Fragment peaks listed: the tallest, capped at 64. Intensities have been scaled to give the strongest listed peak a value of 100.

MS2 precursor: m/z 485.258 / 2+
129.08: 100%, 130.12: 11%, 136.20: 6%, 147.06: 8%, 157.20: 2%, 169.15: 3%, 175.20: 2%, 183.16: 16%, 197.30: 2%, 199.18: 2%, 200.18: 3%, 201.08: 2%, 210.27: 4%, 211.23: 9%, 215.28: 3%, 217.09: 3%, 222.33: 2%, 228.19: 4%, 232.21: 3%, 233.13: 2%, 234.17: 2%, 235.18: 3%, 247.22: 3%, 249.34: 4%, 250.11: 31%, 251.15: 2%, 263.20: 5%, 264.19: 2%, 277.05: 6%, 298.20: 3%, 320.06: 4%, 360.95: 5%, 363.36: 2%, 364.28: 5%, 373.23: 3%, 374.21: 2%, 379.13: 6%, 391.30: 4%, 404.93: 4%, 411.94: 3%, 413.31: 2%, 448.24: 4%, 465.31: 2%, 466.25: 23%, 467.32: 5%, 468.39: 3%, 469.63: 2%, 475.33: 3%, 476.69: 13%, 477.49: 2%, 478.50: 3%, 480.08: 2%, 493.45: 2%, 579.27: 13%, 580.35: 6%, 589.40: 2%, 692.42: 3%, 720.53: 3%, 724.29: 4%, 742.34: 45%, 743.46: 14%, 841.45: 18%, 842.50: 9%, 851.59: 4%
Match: KVYLSECK (confidence 0.99)
Modifications: none
Formula: C43H72N10O13S
Theoretical neutral mass: 968.5001 Da
Explained intensity: 68%
Taxon: Homo sapiens
Neutral mass: 968.501 Da
Order not shown by the fragments: none
Matched peaks: 147.06 y1 | 250.11 y2 | 379.13 y3 | 466.25 y4 | 579.27 y5 | 742.34 y6 | 841.45 y7 | 228.19 b2 | 391.30 b3 | 720.53 b6 | 129.08 y1-H2O | 448.24 y4-H2O | 724.29 y6-H2O | 211.23 b2-NH3 | 373.23 b3-H2O | 200.18 a2 | 692.42 a6 | 136.20 immonium Y | 467.32 y4 iso1 | 580.35 y5 iso1 | 743.46 y6 iso1 | 842.50 y7 iso1

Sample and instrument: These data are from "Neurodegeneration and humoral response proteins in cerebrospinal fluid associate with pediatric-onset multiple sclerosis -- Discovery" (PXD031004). Derived from Homo sapiens. Sample conditions: material: cerebrospinal fluid; time: first demyelinating attack. The peptides result from digestion with trypsin. Data acquired on Orbitrap Fusion. The fragment scans are low resolution (about ±0.5 m/z).